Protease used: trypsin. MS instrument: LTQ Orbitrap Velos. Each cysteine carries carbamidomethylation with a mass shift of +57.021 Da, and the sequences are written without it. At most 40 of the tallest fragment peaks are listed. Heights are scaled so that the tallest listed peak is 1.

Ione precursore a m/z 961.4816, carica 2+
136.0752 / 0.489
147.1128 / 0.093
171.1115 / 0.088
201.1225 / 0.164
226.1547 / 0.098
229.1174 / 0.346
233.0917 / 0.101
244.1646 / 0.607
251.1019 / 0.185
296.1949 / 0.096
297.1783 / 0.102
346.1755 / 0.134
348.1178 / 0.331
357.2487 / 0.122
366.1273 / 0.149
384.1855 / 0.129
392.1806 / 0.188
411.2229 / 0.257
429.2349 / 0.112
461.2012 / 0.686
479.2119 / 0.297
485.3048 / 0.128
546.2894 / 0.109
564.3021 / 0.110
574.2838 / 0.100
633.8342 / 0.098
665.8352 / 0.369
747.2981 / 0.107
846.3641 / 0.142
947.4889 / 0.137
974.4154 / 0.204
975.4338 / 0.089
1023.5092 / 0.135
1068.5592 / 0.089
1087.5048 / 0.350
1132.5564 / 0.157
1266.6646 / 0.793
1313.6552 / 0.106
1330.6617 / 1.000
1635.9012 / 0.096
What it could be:
- LN(deam)YSLPTGQSM(ox)EVQLPK - 98%
PTMs: deamidation on N2 and oxidation on M11; Elemental formula: C84H136N20O29S; Monoisotopic mass: 1920.9503 Da; Share of listed intensity explained: 75%; Order taken from the database: L1-N2, P6-T7, G8-Q9, S10-V13
Matched peaks:
147.1128  y1
244.1646  y2
357.2487  y3
485.3048  y4
947.4889  y8
1132.5564  y10
1330.6617  y12
665.8352  y12^2
229.1174  b2
392.1806  b3
479.2119  b4
226.1547  y2-H2O
1068.5592  y10-CH4SO
1266.6646  y12-CH4SO
633.8342  y12-CH4SO^2
461.2012  b4-H2O
574.2838  b5-H2O
201.1225  a2
233.0917  int(YS-H2O)
251.1019  int(YS)
348.1178  int(N(deam)YS-H2O)
366.1273  int(N(deam)YS)
384.1855  int(PTGQ)
136.0752  Y immonium